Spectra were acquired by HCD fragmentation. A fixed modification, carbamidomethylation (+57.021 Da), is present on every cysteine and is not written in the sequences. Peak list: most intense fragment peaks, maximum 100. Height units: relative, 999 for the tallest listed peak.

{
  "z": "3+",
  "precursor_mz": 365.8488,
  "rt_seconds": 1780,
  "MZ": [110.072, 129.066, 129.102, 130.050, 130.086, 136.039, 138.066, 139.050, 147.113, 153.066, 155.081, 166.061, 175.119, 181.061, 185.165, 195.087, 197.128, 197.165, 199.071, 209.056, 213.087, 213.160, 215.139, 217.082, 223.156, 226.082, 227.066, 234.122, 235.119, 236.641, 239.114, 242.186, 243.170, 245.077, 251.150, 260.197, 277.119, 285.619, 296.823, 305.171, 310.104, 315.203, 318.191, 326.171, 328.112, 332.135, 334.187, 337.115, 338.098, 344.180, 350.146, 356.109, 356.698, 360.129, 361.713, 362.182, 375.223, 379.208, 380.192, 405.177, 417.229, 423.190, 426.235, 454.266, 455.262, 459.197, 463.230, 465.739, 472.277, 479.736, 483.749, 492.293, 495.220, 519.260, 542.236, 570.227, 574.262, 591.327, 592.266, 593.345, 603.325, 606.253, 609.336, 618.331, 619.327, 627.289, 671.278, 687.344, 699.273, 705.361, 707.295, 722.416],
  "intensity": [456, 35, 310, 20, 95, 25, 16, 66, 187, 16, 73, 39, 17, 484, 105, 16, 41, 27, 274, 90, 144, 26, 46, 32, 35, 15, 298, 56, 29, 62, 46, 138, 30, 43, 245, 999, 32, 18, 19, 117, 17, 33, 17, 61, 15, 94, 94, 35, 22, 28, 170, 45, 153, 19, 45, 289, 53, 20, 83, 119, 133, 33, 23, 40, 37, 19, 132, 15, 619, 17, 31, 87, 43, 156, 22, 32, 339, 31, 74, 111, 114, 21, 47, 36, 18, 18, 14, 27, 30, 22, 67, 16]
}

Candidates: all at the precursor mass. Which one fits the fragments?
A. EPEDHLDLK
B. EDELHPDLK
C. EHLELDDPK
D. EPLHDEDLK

EDELHPDLK, listed as B. Tally of matched b and y ions: 4 for A, 12 for B, 3 for C and 5 for D.

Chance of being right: 99%
Peak assignments:
y(2): 260.197
y(4): 472.277
imm. H: 110.072
y(1)-H2O: 129.102
b(2)-H2O: 227.066
ELH-H2O internal: 362.182
y(1): 147.113
HPD internal: 350.146
y(2)-H2O: 242.186
y(7)-H2O(2+): 417.229
LHPD internal: 463.230
y(5)(2+): 305.171
y(1)-NH3: 130.086
ELH internal: 380.192
y(4)(2+): 236.641
PDL internal: 326.171
y(3): 375.223
y(5): 609.336
y(6)(2+): 361.713
b(3)-H2O: 356.109
b(2): 245.077
DELH internal: 495.220
y(4)-H2O: 454.266
a(2): 217.082
y(5)-H2O: 591.327
y(8)(2+): 483.749
y(2)-NH3: 243.170
y(7)(2+): 426.235
b(5)-H2O: 606.253
y(6): 722.416